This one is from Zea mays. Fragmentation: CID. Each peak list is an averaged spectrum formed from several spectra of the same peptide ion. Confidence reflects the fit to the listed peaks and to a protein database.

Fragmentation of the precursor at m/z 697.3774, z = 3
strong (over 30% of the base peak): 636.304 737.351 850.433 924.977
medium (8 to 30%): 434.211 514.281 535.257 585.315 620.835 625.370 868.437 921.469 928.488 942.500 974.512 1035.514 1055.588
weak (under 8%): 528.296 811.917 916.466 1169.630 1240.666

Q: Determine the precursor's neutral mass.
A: 2089.110 Da, from (m/z − 1.00728) × 3.

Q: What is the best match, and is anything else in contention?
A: AAVLNRPGYLNALTTTMGAR - confident, 99%

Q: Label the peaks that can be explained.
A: 434.211 -> y4, 528.296 -> b10++, 535.257 -> y5, 585.315 -> b11++, 620.835 -> b12++, 625.370 -> b6, 636.304 -> y6, 737.351 -> y7, 850.433 -> y8, 868.437 -> y16++, 916.466 -> y17-NH3++, 921.469 -> y9, 924.977 -> y17++, 942.500 -> b9, 974.512 -> y18++, 1035.514 -> y10, 1055.588 -> b10, 1169.630 -> b11, 1240.666 -> b12

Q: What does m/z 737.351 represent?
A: The signal at m/z 737.351 corresponds to y7, namely the last 7 residues (TTTMGAR), charge 1+.

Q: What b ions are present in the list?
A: b6, b9, b10, b11 and b12.

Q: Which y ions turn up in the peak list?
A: y4, y5, y6, y7, y8, y9, y10, y16, y17 and y18.